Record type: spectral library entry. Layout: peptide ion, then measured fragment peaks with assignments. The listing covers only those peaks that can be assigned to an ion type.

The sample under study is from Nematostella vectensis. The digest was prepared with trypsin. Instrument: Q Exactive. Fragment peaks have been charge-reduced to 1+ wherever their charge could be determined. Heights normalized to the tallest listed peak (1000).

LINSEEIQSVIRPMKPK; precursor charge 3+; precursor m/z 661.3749
[1869.029,63] [y16]
[1755.939,1000] [y15]
[1737.930,30] [y15-H2O]
[1641.899,271] [y14]
[1536.843,38] [y13-H2O]
[1425.823,196] [y12]
[1408.809,21] [y12-NH3]
[1296.786,140] [y11]
[1183.697,199] [y10]
[1055.637,115] [y9]
[926.509,37] [y16-NH3++]
[812.453,42] [y14-H2O++]
[777.937,101] [y13++]
[756.452,47] [y6]
[600.354,47] [y5]
[539.278,18] [b5-H2O]
[460.167,65] [int(NSEE)]
[346.124,21] [int(SEE)]
[341.219,31] [b3]
[331.123,40] [int(NSE)]
[313.114,17] [int(NSE-H2O)]
[259.092,20] [int(EE)]
[244.166,166] [y2]
[228.134,23] [int(IN)]
[227.175,128] [b2]
[226.155,46] [y2-H2O]
[202.082,48] [int(NS)]
[199.180,451] [a2]
[174.087,18] [int(NS-CO)]
[147.113,33] [y1]
Confidence in the match: firm, 99%